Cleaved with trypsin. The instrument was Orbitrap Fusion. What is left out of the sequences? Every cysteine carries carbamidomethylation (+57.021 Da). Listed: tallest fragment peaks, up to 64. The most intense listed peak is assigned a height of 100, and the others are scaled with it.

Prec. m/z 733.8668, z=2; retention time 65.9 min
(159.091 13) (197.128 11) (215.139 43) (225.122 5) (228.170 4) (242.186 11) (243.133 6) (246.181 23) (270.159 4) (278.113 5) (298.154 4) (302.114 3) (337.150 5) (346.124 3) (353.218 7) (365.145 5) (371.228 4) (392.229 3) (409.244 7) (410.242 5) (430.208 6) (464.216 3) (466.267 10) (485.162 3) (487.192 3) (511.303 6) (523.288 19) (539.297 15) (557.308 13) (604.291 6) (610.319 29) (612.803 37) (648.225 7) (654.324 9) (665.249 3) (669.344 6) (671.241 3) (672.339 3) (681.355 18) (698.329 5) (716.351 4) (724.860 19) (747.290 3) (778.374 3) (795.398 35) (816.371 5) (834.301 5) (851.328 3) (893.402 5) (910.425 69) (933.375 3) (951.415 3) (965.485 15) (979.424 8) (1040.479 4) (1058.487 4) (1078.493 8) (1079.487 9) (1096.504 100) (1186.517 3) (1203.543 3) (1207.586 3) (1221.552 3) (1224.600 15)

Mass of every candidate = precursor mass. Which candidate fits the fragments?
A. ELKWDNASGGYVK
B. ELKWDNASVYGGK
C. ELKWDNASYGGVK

Option: A; peptide: ELKWDNASGGYVK.

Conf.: 99%
Explained peaks:
| m/z | ion |
|---|---|
| 246.181 | y2 |
| 409.244 | y3 |
| 466.267 | y4 |
| 523.288 | y5 |
| 610.319 | y6 |
| 681.355 | y7 |
| 795.398 | y8 |
| 910.425 | y9 |
| 1096.504 | y10 |
| 1224.600 | y11 |
| 612.803 | y11^2 |
| 669.344 | y12^2 |
| 243.133 | b2 |
| 371.228 | b3 |
| 557.308 | b4 |
| 672.339 | b5 |
| 1058.487 | b10 |
| 1221.552 | b11 |
| 228.170 | y2-H2O |
| 778.374 | y8-NH3 |
| 893.402 | y9-NH3 |
| 1078.493 | y10-H2O |
| 1079.487 | y10-NH3 |
| 604.291 | y11-NH3^2 |
| 225.122 | b2-H2O |
| 353.218 | b3-H2O |
| 539.297 | b4-H2O |
| 654.324 | b5-H2O |
| 464.216 | b8-NH3^2 |
| 1040.479 | b10-H2O |
| 1203.543 | b11-H2O |
| 215.139 | a2 |
| 724.860 | prec-H2O^2 |
| 242.186 | int. LK |
| 278.113 | int. GGY |
| 302.114 | int. WD |
| 365.145 | int. SGGY |
| 430.208 | int. KWD |
| 487.192 | int. WDNA |
| 159.091 | imm(W) |